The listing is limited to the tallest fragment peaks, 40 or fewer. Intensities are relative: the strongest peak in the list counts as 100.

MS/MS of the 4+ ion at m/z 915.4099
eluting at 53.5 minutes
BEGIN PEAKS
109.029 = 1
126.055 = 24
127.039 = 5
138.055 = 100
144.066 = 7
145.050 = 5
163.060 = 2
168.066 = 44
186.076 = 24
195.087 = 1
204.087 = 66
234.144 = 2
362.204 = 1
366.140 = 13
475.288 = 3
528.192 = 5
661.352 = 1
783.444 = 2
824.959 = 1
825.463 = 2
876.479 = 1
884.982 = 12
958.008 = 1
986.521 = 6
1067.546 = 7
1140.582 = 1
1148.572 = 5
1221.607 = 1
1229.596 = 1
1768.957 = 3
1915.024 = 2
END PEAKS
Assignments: 138.055 is HexNAc fragment oxonium | 204.087 is HexNAc oxonium | 168.066 is HexNAc-2H2O oxonium | 186.076 is HexNAc-H2O oxonium | 366.140 is HexHexNAc oxonium | 884.982 is Y1^2+ | 144.066 is HexNAc fragment oxonium | 1067.546 is Y3^2+ | 986.521 is Y2^2+ | 1148.572 is Y4^2+ | 528.192 is Hex2HexNAc oxonium | 475.288 is y4 | 1768.957 is Y1 | 234.144 is y2 | 783.444 is Y0^2+ | 1915.024 is Y1+Fuc | 958.008 is Y1+Fuc^2+ | 362.204 is y3 | 1229.596 is Y5^2+ | 661.352 is y6
Sequence: LHRLN[Glycan:HexNAc4Hex7Fuc1]ASIADLQSK
Posterior probability: 90%
Mods: an N-glycan of composition HexNAc4Hex7Fuc1 on N5 | Calculated monoisotopic mass: 3657.6137 Da | Mass error: -0.9 ppm | Intensity explained: 87% | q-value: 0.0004

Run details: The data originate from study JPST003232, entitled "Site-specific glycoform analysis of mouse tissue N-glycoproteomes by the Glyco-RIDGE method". Taxon: Mus musculus. Sample conditions: material: stomach. Proteolytic enzyme: trypsin. Instrument used: LTQ Orbitrap Velos.